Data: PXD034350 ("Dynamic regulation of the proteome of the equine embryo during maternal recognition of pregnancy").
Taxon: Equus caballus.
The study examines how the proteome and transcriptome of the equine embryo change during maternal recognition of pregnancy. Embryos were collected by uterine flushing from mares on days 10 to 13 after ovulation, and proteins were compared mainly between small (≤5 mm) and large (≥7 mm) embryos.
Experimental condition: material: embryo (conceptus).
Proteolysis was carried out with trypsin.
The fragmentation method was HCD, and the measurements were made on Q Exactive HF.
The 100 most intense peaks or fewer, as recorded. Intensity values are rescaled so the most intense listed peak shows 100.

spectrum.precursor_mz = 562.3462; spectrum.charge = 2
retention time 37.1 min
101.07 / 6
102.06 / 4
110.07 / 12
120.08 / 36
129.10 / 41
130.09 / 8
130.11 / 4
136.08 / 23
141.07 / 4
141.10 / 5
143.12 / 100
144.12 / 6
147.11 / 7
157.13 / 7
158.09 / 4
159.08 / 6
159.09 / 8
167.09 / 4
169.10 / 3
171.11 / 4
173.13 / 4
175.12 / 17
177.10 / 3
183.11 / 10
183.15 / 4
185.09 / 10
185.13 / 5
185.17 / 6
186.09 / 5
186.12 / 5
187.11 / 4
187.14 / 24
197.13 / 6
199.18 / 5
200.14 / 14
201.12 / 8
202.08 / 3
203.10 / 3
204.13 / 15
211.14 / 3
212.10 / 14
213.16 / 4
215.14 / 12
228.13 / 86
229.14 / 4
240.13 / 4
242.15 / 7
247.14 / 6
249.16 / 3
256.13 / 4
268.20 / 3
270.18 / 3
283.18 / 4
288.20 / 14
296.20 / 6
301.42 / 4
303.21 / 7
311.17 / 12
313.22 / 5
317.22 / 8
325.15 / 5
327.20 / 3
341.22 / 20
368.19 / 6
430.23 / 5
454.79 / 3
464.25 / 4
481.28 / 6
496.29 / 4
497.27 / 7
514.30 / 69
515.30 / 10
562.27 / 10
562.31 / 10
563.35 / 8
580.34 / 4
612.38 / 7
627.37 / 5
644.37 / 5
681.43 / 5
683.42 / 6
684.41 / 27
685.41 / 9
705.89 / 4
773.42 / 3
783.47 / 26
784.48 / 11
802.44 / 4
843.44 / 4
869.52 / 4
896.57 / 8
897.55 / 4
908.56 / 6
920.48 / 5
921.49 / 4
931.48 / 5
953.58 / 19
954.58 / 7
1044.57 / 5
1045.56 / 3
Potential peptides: {"[Carbamidomethyl]-IGIVGLPNVGK": "probable, 85%"}
Calculated mass: 1122.6761 Da
Share of listed intensity explained: 57%
Bonds covered: 8 of 10
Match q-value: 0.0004
From protein: Obg-like ATPase 1 (OLA1, A0A9L0SBX0)
Protein's organism: Equus caballus
Measured neutral mass: 1122.678 Da
Order not shown by the fragments: G5-L6, P7-N8
Marked peaks: y1-H2O at 129.10, y1-NH3 at 130.09, y1-H2O 13C at 130.11, a1 at 143.12, a1 13C at 144.12, y1 at 147.11, b1 at 171.11, internal-LP-CO at 183.15, internal-IV-CO at 185.17, y2-H2O at 186.12, y2-NH3 at 187.11, a2 at 200.14, y2 at 204.13, internal-LP at 211.14, internal-PN at 212.10, internal-IV at 213.16, b2 at 228.13, b2 13C at 229.14, internal-GIV at 270.18, y3 at 303.21, internal-PNV at 311.17, a3 at 313.22, internal-GIVG at 327.20, b3 at 341.22, internal-PNVG at 368.19, y5-NH3 at 497.27, y5 at 514.30, y5 13C at 515.30, y7 at 684.41, y7 13C at 685.41, y8 at 783.47, y8 13C at 784.48, y9 at 896.57, y10 at 953.58, y10 13C at 954.58